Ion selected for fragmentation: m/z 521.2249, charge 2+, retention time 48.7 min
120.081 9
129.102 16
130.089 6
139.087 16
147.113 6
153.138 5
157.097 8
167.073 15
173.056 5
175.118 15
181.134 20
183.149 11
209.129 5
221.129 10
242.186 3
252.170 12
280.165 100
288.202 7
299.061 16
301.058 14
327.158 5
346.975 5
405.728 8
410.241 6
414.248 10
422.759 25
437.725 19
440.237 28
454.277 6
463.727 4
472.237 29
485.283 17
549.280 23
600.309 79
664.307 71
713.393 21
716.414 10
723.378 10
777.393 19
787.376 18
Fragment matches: 175.118 y1 +R, 288.202 y2 +I, 549.280 y4 +NM(+15.99), 664.307 y5 +D, 777.393 y6 +L, 437.725 y7++ +P, 485.283 y4-CH4SO, 600.309 y5-CH4SO, 713.393 y6-CH4SO, 405.728 y7-CH4SO++, 280.165 b3-H3PO4, 472.237 p-H3PO4++
Hits: {"S(+79.97)PLDNM(+15.99)IR": "secure"}
Molecular formula: C39H69N12O17PS
Calculated mass: 1040.4362 Da
Precursor mass error: -0.9 ppm
Matched intensity: 57%
Bond coverage: 6 of 7
Protein match: Transcription factor ETV6 (ETV6, P41212)
Organism: Homo sapiens
Observed mass: 1040.435 Da

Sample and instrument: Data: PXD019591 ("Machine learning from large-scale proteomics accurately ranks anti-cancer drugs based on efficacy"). Taxonomy: Homo sapiens. Experimental condition: material: cancer cell line. Digested with trypsin. Acquisition instrument: Q Exactive Plus.